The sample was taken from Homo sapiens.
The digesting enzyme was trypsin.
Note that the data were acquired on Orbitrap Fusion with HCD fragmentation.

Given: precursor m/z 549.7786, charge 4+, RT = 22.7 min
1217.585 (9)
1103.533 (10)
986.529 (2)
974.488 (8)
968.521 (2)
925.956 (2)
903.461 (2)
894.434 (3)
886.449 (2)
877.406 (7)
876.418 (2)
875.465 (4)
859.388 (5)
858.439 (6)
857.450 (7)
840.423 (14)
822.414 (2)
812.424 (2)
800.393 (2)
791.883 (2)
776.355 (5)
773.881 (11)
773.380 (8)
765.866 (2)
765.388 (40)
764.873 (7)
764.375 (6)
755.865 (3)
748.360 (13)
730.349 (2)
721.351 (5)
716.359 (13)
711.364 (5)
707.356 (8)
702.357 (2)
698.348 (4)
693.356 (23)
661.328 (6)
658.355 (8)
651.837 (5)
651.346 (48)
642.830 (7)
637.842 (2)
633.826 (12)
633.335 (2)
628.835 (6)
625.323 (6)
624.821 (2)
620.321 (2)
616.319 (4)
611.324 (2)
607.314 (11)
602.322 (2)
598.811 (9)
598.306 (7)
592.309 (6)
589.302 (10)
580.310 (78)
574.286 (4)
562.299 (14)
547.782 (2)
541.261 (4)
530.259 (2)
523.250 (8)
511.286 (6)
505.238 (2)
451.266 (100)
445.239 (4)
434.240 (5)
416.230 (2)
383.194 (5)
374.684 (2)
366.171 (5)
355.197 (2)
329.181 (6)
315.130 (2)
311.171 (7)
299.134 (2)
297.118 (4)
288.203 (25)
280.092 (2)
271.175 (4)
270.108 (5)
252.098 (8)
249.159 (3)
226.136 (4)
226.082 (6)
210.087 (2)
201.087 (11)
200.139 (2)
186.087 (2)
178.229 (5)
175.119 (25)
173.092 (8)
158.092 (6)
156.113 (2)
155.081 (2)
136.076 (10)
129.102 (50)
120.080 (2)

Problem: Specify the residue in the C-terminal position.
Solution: Arginine, written R.

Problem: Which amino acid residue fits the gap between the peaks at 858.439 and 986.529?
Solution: For a gap of 128.090, the match is lysine (K), with residue mass 128.095.

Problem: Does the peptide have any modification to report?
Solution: Yes. Mods: deamidation on N5.

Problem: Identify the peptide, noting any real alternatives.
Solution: EAKPN[Deamidated]GIFKGSTAENAEYLR (0.98)

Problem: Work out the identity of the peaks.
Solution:
ion	m/z
immonium F	120.080
immonium Y	136.076
y1-NH3	158.092
a2	173.092
y1	175.119
NA internal	186.087
AK internal	200.139
b2	201.087
y3 2+	226.136
PN[Deamidated]G internal	270.108
y2-NH3	271.175
y2	288.203
AEN-H2O internal	297.118
b3-H2O	311.171
AEN internal	315.130
b3	329.181
y6-NH3 2+	374.684
y6 2+	383.194
y3-NH3	434.240
y3	451.266
b5-H2O	523.250
PN[Deamidated]GIF internal	530.259
b5	541.261
y4-H2O	562.299
y4	580.310
b12-H2O 2+	607.314
b12 2+	616.319
y5-H2O	633.335
b13-H2O 2+	642.830
y5	651.346
b13 2+	651.837
PN[Deamidated]GIFK internal	658.355
y12-NH3 2+	661.328
b7-H2O	693.356
b14-H2O 2+	707.356
b7	711.364
b14 2+	716.359
y6-NH3	748.360
b15-H2O 2+	764.375
b15-NH3 2+	764.873
y6	765.388
b15 2+	773.380
b15 2+ isotope	773.881
b16-NH3 2+	800.393
b8-H2O	840.423
b8	858.439
y7-H2O	876.418
y7-NH3	877.406
y7	894.434
y17-NH3 2+	925.956
b9-H2O	968.521
b9	986.529

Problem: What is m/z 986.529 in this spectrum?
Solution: The identity of the m/z 986.529 peak is b9: the first 9 residues (EAKPNGIFK), charge 1+.